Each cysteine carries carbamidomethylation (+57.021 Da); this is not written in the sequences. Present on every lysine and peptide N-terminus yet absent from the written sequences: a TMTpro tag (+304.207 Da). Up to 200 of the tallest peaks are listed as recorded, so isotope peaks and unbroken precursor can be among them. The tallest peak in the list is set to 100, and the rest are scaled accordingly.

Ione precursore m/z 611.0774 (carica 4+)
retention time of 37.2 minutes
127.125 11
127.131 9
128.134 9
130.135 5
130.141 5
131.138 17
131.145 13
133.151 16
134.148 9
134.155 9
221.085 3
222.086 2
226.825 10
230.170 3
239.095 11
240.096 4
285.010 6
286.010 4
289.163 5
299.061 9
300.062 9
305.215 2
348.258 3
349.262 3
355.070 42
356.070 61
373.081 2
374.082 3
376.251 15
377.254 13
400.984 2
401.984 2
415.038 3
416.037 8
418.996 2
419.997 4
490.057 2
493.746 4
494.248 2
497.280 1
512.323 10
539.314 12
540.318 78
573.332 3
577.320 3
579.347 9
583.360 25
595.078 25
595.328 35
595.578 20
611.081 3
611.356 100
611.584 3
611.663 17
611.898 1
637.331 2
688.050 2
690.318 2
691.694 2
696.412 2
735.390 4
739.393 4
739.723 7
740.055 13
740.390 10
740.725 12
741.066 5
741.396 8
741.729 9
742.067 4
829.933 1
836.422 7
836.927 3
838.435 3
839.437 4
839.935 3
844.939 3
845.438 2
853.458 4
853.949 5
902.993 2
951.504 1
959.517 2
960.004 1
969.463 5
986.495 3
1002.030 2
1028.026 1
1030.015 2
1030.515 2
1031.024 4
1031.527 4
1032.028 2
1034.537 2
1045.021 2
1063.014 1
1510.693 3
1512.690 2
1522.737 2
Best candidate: AM[Oxidation]NVSEAKPM[Oxidation]APRENR - high
Mods: oxidation on M2 and oxidation on M10
Mass error: -0.3 ppm
Cleavages seen: 7 of 15
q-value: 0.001
From protein: Putative RNA-binding protein (rbpA, Q6MN64)
Location: 73-88
Observed mass: 2440.280 Da
Stretches of unproven order: S5-E6, A7-K8, P9-E14, N15-R16
Peak labels: [(595.328, "precursor-CH4SO++++ isotope"), (595.078, "precursor-CH4SO++++"), (595.578, "precursor-CH4SO++++ 2nd isotope"), (131.138, "tag reporter"), (133.151, "tag reporter"), (376.251, "b1+"), (131.145, "tag reporter"), (127.125, "tag reporter"), (134.148, "tag reporter"), (128.134, "tag reporter"), (127.131, "tag reporter"), (134.155, "tag reporter"), (130.135, "tag reporter"), (130.141, "tag reporter"), (289.163, "y2+"), (969.463, "y8-NH3+"), (853.458, "y12++"), (493.746, "y8++"), (573.332, "b3-CH4SO+"), (986.495, "y8+"), (348.258, "a1+"), (844.939, "y12-NH3++"), (611.081, "precursor++++"), (637.331, "b3+"), (305.215, "whole tag"), (845.438, "y12-NH3++ isotope"), (494.248, "y8++ isotope"), (902.993, "y13++"), (959.517, "b7-CH4SO+"), (960.004, "y14++"), (951.504, "y14-NH3++"), (497.280, "y10+++")]

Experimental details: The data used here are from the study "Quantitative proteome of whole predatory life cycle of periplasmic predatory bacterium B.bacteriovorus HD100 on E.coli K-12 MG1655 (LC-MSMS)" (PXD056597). Species sampled: Bdellovibrio bacteriovorus HD100. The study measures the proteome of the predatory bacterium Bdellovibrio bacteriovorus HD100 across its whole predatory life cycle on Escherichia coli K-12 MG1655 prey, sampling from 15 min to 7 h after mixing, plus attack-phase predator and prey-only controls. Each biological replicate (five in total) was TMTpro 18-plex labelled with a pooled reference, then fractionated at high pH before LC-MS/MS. The sample: strain: HD100 and K-12 MG1655; material: cell pellet; genotype: wild type; medium: Ca/HEPES buffer. enzyme=trypsin. Spectra from Orbitrap Fusion Lumos.